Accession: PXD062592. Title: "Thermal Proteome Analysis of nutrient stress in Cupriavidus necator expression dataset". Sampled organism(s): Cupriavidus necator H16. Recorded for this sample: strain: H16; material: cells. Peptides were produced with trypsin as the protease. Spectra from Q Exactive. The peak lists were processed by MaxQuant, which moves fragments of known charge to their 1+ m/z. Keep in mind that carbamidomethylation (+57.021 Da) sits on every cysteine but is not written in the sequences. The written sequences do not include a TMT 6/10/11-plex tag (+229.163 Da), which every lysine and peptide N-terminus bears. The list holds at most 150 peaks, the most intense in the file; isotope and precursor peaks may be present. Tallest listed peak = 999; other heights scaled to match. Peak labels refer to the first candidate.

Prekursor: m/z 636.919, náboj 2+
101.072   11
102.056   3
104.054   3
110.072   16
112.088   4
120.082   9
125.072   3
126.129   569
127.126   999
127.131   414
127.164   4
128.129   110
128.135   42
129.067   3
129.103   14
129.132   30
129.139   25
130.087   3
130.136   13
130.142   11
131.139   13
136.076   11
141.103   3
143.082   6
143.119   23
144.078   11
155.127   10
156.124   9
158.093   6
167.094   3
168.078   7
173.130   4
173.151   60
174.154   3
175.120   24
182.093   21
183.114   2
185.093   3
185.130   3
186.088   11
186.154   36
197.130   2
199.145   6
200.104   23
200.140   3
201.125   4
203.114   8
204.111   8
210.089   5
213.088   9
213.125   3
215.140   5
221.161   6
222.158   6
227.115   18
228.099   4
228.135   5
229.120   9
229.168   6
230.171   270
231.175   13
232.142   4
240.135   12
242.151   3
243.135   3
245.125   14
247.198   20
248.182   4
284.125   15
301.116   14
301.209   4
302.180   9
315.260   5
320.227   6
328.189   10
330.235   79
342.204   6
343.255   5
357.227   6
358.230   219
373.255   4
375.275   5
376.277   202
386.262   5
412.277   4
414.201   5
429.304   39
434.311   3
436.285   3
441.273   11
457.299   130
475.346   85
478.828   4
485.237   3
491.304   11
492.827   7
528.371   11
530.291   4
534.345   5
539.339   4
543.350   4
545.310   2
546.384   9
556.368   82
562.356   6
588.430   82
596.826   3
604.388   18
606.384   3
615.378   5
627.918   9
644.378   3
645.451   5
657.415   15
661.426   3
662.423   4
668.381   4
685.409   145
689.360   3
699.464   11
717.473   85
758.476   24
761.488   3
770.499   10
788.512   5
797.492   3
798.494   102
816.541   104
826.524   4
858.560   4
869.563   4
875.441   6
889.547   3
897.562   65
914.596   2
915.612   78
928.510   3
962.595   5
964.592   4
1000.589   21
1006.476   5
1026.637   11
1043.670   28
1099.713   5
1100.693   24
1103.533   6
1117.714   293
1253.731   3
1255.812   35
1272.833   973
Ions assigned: 127.13 [reporter], 1272.83 [precursor], 126.13 [reporter], 127.13 [reporter], 230.17 [whole tag], 358.23 [b1], 376.28 [y1], 685.41 [b4], 457.30 [b2], 128.13 [reporter], 816.54 [y5], 798.49 [b5], 717.47 [y4], 475.35 [y2], 556.37 [b3], 588.43 [y3], 330.24 [a1], 915.61 [y6], 897.56 [b6], 128.14 [reporter], 429.30 [a2], 129.13 [reporter], 129.14 [reporter], 657.42 [a4], 130.14 [reporter], 231.18 [whole tag M+1], 131.14 [reporter], 441.27 [int(VVEL)], 528.37 [a3], 130.14 [reporter], 699.46 [y4-H2O], 101.07 [immonium Q], 770.50 [a5], 328.19 [int(VVE)], 627.92 [precursor-H2O++], 229.12 [int(VE)], 342.20 [int(VEL)], 199.15 [int(VV)], 215.14 [int(EL-CO)], 668.38 [b4-NH3], 869.56 [a6], 201.13 [int(VE-CO)], 539.34 [b3-NH3], 243.14 [int(EL)], 102.06 [immonium E]
Proposed peptide: QVVELVK, probability 0.99
Elemental formula: C53[13C]8H107N11[15N]2O15
Calculated mass: 1271.8219 Da
Share of listed intensity explained: 81%
Bonds covered: 6 of 6
From protein: Aminotransferase (tyrB1, Q0KCH9)
Protein positions: 198-204
Organism: Cupriavidus necator